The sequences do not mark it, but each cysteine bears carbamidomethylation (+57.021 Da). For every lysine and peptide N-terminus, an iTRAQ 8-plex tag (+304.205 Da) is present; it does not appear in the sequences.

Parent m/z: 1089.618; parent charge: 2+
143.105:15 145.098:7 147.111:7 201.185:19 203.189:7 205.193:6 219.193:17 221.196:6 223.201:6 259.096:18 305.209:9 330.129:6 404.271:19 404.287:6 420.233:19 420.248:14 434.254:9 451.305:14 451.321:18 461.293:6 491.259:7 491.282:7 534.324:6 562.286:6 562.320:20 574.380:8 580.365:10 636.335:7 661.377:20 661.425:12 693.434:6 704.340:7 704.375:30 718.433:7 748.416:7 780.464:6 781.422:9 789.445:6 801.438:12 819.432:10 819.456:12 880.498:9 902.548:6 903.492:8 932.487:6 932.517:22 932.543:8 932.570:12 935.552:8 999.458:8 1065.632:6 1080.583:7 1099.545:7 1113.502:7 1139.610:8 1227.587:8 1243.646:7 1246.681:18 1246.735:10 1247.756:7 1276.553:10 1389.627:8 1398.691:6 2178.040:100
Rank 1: DAAVSALPVDELIEK (0.99)
Modifications: only the fixed ones
Formula: C83[13C]14H164N22[15N]2O31
Calculated mass: 2177.2405 Da
Explained intensity: 21%
Bond coverage: 10 of 14
Neutral mass: 2177.221 Da
Residues whose order the peaks leave open: P8-L12
Ion assignments: 661.377 = b4, 562.320 = b3, 420.233 = b1, 451.321 = y1, 801.438 = b6-H2O, 819.456 = b6, 1246.735 = y8, 580.365 = y2, 932.543 = b7, 748.416 = b5, 491.282 = b2, 693.434 = y3, 534.324 = a3

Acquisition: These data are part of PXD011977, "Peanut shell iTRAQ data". The specimen is from Arachis hypogaea. Conditions of this sample: run type: fraction series; material: shell; extract: high-pH reversed-phase peptide fraction; itraq channels: mixed treatment conditions. Proteolytic enzyme: trypsin. Which instrument? TripleTOF 5600.